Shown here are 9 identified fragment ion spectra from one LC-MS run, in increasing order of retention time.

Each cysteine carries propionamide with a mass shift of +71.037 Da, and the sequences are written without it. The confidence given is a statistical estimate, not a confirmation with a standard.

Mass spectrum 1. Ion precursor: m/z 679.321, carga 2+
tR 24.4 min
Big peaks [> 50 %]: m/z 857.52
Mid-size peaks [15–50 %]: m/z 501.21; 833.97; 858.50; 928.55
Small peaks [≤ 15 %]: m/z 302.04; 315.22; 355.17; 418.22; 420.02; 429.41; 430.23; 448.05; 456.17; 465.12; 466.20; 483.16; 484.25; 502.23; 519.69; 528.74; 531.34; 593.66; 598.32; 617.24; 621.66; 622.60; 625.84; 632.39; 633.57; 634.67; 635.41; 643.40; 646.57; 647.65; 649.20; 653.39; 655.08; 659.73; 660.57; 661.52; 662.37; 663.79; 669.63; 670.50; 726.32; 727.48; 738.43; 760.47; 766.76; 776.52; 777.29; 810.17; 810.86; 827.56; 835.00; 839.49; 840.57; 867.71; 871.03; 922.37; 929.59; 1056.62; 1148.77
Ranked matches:
- DGEQAPGATLNER | almost certain, 99%
Mods: none | Molecular formula: C54H88N18O23 | Bond coverage: 7 of 12 | Observed mass: 1356.627 Da
Ions assigned: 418.22 = y3+ | 531.34 = y4+ | 632.39 = y5+ | 760.47 = y7+ | 857.52 = y8+ | 429.41 = y8++ | 928.55 = y9+ | 1056.62 = y10+ | 302.04 = b3+ | 430.23 = b4+ | 501.21 = b5+ | 598.32 = b6+ | 726.32 = b8+ | 839.49 = y8-H2O+ | 483.16 = b5-H2O+ | 670.50 = precursor-H2O++ | 502.23 = b5+ iso1 | 633.57 = y5+ iso1 | 727.48 = b8+ iso1 | 840.57 = y8-H2O+ iso1 | 858.50 = y8+ iso1 | 929.59 = y9+ iso1

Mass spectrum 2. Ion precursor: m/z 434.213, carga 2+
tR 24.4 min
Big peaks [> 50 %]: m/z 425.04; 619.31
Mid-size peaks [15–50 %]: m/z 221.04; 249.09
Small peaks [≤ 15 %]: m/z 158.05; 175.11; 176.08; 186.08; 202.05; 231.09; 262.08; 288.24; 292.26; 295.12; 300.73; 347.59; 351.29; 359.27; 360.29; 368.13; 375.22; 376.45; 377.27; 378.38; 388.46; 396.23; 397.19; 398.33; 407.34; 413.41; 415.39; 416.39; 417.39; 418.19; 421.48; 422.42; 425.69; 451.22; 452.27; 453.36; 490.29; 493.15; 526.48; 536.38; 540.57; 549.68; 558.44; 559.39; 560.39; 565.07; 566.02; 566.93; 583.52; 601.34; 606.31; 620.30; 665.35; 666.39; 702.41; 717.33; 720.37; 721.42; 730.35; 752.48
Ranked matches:
- FTEDLSR | almost certain, 99%
Mods: none | Molecular formula: C37H58N10O14 | Bond coverage: 5 of 6 | Observed mass: 866.411 Da
Ions assigned: 262.08 = y2+ | 375.22 = y3+ | 490.29 = y4+ | 619.31 = y5+ | 720.37 = y6+ | 249.09 = b2+ | 493.15 = b4+ | 601.34 = y5-H2O+ | 231.09 = b2-H2O+ | 360.29 = b3-H2O+ | 221.04 = a2+ | 665.35 = a6+ | 425.04 = precursor-H2O++ | 620.30 = y5+ iso1 | 721.42 = y6+ iso1

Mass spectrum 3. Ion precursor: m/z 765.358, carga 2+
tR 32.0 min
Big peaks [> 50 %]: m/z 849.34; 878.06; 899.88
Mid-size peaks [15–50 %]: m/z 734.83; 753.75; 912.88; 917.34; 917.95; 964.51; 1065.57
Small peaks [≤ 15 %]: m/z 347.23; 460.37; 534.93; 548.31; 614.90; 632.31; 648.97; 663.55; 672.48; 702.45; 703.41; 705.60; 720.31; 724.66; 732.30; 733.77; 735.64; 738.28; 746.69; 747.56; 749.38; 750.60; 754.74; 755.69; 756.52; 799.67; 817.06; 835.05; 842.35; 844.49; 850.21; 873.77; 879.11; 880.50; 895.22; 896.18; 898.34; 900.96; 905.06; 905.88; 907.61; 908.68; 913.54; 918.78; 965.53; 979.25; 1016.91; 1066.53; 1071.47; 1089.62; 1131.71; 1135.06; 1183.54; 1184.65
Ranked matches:
- VSDYTGGM[Oxidation]AGDITVK | highly likely, 90%
Mods: oxidation on M8 | Molecular formula: C64H104N16O25S | Bond coverage: 8 of 14 | Observed mass: 1528.701 Da
Ions assigned: 347.23 = y3+ | 460.37 = y4+ | 632.31 = y6+ | 703.41 = y7+ | 964.51 = y10+ | 1065.57 = y11+ | 614.90 = y12++ | 672.48 = y13++ | 898.34 = b9+ | 1183.54 = b12+ | 663.55 = y13-H2O++ | 548.31 = b5-H2O+ | 756.52 = precursor-H2O++ | 965.53 = y10+ iso1 | 1066.53 = y11+ iso1 | 1184.65 = b12+ iso1

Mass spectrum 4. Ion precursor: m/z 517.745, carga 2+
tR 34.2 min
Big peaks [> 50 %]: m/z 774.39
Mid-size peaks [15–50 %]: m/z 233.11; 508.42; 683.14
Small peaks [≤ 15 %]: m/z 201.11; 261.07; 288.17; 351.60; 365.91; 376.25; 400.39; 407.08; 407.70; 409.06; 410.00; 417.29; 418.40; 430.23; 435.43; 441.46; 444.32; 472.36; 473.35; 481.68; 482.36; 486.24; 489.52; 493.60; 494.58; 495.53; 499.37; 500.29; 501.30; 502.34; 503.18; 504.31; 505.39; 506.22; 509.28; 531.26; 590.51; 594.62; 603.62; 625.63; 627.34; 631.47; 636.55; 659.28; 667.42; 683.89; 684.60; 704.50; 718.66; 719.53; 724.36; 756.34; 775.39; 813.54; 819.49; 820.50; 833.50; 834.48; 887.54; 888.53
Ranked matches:
- FIDKYGYE | almost certain, 99%
Mods: none | Molecular formula: C50H67N9O15 | Bond coverage: 4 of 7 | Observed mass: 1033.475 Da
Ions assigned: 531.26 = y4+ | 659.28 = y5+ | 774.39 = y6+ | 261.07 = b2+ | 504.31 = b4+ | 724.36 = b6+ | 233.11 = a2+ | 887.54 = y7+ or b7+ | 775.39 = y6+ iso1

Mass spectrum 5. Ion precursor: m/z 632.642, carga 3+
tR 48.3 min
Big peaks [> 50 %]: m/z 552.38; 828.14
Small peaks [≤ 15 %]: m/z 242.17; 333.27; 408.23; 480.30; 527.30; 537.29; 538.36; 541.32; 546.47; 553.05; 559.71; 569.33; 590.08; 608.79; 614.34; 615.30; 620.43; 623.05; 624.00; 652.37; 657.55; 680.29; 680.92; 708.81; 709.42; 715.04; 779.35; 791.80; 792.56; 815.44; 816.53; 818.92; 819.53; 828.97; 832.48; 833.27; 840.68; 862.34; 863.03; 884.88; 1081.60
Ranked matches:
- AGLPEDGKVDVYDGFTGR | almost certain, 99%
Mods: none | Molecular formula: C83H126N22O29 | Bond coverage: 8 of 17 | Observed mass: 1894.904 Da
Ions assigned: 480.30 = y4+ | 537.29 = y5+ | 652.37 = y6+ | 815.44 = y7+ | 408.23 = y7++ | 657.55 = y12++ | 715.04 = y13++ | 828.14 = y15++ | 552.38 = y15+++ | 590.08 = y16+++ | 1081.60 = b11+ | 541.32 = b11++ | 623.05 = b12++ | 680.29 = b13++ | 538.36 = y5+ iso1 | 816.53 = y7+ iso1

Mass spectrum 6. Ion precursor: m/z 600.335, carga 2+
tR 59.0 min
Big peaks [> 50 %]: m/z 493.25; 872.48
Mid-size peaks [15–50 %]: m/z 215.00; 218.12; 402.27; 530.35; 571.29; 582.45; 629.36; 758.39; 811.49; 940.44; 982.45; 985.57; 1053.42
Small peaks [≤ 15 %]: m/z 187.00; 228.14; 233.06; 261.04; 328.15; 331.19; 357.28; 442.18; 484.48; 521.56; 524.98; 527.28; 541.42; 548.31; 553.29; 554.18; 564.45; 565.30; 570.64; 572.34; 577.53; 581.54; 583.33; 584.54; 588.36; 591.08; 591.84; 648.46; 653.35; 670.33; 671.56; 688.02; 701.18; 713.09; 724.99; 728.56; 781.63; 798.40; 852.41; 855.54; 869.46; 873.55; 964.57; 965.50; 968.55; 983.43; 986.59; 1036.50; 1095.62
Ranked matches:
- DVLNEVQALAK | almost certain, 99%
Mods: none | Molecular formula: C52H90N14O18 | Bond coverage: 9 of 10 | Observed mass: 1198.655 Da
Ions assigned: 218.12 = y2+ | 331.19 = y3+ | 402.27 = y4+ | 530.35 = y5+ | 629.36 = y6+ | 758.39 = y7+ | 872.48 = y8+ | 985.57 = y9+ | 493.25 = y9++ | 215.00 = b2+ | 328.15 = b3+ | 442.18 = b4+ | 571.29 = b5+ | 670.33 = b6+ | 798.40 = b7+ | 869.46 = b8+ | 982.45 = b9+ | 1053.42 = b10+ | 968.55 = y9-NH3+ | 484.48 = y9-H2O++ | 553.29 = b5-H2O+ | 554.18 = b5-NH3+ | 653.35 = b6-NH3+ | 852.41 = b8-NH3+ | 964.57 = b9-H2O+ | 965.50 = b9-NH3+ | 1036.50 = b10-NH3+ | 187.00 = a2+ | 572.34 = b5+ iso1 | 873.55 = y8+ iso1 | 983.43 = b9+ iso1 | 986.59 = y9+ iso1

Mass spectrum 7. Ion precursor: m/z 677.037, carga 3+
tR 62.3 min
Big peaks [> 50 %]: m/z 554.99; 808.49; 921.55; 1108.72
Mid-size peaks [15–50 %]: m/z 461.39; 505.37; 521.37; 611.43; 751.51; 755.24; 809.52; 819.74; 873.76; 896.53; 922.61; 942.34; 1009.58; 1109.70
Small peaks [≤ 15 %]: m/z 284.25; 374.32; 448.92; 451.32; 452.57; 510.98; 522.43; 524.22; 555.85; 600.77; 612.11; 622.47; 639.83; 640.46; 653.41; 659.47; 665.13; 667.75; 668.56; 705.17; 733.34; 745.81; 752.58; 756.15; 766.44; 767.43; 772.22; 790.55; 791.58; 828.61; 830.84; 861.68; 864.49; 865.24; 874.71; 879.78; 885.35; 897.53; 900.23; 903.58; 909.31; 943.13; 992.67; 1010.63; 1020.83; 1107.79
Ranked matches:
- VLAPNGTENLVIGETFNIK | almost certain, 99%
Mods: none | Molecular formula: C91H149N23O29 | Bond coverage: 13 of 18 | Observed mass: 2028.089 Da
Ions assigned: 374.32 = y3+ | 521.37 = y4+ | 622.47 = y5+ | 751.51 = y6+ | 808.49 = y7+ | 921.55 = y8+ | 461.39 = y8++ | 510.98 = y9++ | 873.76 = y16++ | 909.31 = y17++ | 284.25 = b3+ | 653.41 = b7+ | 896.53 = b9+ | 448.92 = b9++ | 1009.58 = b10+ | 505.37 = b10++ | 1108.72 = b11+ | 554.99 = b11++ | 611.43 = b12++ | 639.83 = b13++ | 755.24 = b15++ | 828.61 = b16++ | 885.35 = b17++ | 942.34 = b18++ | 790.55 = y7-H2O+ | 903.58 = y8-H2O+ | 864.49 = y16-H2O++ | 900.23 = y17-H2O++ | 819.74 = b16-H2O++ | 522.43 = y4+ iso1 | 752.58 = y6+ iso1 | 809.52 = y7+ iso1 | 897.53 = b9+ iso1 | 922.61 = y8+ iso1 | 1010.63 = b10+ iso1 | 1109.70 = b11+ iso1

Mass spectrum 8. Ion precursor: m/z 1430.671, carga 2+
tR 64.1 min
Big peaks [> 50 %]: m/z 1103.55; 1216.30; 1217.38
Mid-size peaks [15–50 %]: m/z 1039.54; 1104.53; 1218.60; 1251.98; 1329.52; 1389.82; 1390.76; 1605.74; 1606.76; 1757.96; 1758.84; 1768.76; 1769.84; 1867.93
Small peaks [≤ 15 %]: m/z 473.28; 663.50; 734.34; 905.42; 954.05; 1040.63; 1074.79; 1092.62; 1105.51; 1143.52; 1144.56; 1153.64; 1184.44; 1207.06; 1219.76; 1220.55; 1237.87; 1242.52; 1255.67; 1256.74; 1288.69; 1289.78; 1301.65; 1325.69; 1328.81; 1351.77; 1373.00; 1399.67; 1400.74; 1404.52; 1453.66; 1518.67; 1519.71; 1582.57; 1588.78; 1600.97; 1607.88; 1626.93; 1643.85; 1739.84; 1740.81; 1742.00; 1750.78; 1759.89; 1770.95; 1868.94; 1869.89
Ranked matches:
- SATVAPYVGFVYSETANPTGM[Oxidation]EVYYK | almost certain, 99%
Mods: oxidation on M21 | Molecular formula: C131H190N28O42S | Bond coverage: 13 of 25 | Observed mass: 2859.327 Da
Ions assigned: 473.28 = y3+ | 905.42 = y7+ | 1103.55 = y9+ | 1288.69 = y11+ | 1389.82 = y12+ | 1518.67 = y13+ | 1605.74 = y14+ | 1768.76 = y15+ | 1867.93 = y16+ | 1216.30 = y21++ | 1251.98 = y22++ | 1351.77 = y24++ | 1092.62 = b11+ | 1255.67 = b12+ | 1643.85 = b16+ | 1757.96 = b17+ | 1588.78 = y14-NH3+ | 1750.78 = y15-H2O+ | 1207.06 = y21-H2O++ | 1074.79 = b11-H2O+ | 1325.69 = b13-NH3+ | 1453.66 = b14-H2O+ | 1739.84 = b17-H2O+ | 1104.53 = y9+ iso1 | 1256.74 = b12+ iso1 | 1289.78 = y11+ iso1 | 1390.76 = y12+ iso1 | 1519.71 = y13+ iso1 | 1606.76 = y14+ iso1 | 1758.84 = b17+ iso1 | 1769.84 = y15+ iso1 | 1868.94 = y16+ iso1

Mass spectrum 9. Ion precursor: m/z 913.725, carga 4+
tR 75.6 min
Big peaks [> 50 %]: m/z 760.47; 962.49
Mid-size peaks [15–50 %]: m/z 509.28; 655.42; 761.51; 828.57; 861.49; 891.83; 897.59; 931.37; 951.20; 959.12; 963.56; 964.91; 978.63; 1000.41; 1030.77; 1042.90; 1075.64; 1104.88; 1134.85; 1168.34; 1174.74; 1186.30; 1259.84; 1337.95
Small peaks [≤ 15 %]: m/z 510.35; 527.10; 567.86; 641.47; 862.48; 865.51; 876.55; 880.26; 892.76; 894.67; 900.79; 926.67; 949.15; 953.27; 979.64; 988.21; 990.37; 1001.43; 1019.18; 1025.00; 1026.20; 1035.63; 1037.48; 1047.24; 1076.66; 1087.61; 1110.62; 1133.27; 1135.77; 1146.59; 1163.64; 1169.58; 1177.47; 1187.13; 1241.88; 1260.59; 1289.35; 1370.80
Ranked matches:
- TNPTIQPILGVFYDNNLVDFTDVITTPTNTSIK | almost certain, 99%
Mods: none | Molecular formula: C165H259N39O54 | Bond coverage: 16 of 32 | Observed mass: 3650.871 Da
Ions assigned: 760.47 = y7+ | 861.49 = y8+ | 962.49 = y9+ | 1075.64 = y10+ | 1174.74 = y11+ | 876.55 = y16++ | 990.37 = y18++ | 1047.24 = y19++ | 1104.88 = y20++ | 1186.30 = y21++ | 1259.84 = y22++ | 1337.95 = y24++ | 655.42 = b6+ | 865.51 = b8+ | 978.63 = b9+ | 1035.63 = b10+ | 1134.85 = b11+ | 894.67 = b16++ | 951.20 = b17++ | 1289.35 = b23++ | 509.28 = b5-H2O+ | 761.51 = y7+ iso1 | 862.48 = y8+ iso1 | 963.56 = y9+ iso1 | 979.64 = b9+ iso1 | 1076.66 = y10+ iso1 | 1135.77 = b11+ iso1

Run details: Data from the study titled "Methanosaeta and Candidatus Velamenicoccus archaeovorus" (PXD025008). Experimental condition: run type: fraction series; organism: Methanosaeta and Candidatus Velamenicoccus archaeovorus (enrichment culture); material: cells; medium: methanogenic medium with limonene as carbon source; extract: 10 000 S pellet (10kS cells); fraction: gel slice 02. The proteins were cleaved with trypsin. The instrument was LTQ Orbitrap Velos, and the fragmentation method was CID. Expect fragment mass errors of up to 0.5 m/z.